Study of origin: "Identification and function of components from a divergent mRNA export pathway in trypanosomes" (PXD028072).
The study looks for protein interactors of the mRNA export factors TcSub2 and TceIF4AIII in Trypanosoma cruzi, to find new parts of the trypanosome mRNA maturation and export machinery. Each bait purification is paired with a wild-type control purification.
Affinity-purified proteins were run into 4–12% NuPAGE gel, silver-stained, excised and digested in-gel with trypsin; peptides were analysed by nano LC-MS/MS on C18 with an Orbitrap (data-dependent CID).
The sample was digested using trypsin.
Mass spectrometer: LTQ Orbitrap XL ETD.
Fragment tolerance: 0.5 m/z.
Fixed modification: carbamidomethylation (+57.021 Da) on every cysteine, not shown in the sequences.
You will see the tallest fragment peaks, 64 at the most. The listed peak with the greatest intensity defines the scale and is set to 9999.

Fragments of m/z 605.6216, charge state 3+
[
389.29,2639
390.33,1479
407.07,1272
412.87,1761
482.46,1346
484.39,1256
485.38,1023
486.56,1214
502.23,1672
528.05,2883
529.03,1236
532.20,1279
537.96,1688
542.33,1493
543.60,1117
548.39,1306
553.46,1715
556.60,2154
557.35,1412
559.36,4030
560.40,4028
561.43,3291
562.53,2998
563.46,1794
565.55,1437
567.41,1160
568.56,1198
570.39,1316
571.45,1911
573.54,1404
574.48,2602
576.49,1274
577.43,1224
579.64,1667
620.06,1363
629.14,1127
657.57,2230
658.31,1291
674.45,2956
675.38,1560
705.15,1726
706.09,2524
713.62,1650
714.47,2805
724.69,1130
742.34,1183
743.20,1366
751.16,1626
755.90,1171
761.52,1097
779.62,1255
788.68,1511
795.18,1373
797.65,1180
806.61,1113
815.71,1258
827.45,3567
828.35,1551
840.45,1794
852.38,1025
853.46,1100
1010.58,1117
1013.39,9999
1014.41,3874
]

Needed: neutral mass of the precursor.
Applying (m/z − 1.00728) × 3 yields 1813.843 Da.

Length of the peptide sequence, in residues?
It has 17 residues.

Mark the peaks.
389.29 y3 +TLR
502.23 y4 +L
559.36 y5 +G
674.45 y6 +D
761.52 y7 +S
482.46 y9++ +DS
852.38 b8
528.05 b10++ +DS
571.45 b11++ +S
484.39 b9++ or y4-H2O
675.38 y6 13C

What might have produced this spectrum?
- EAQTAHDVDSSDGLTLR [0.99]

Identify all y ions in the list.
y3, y4, y5, y6, y7 and y9.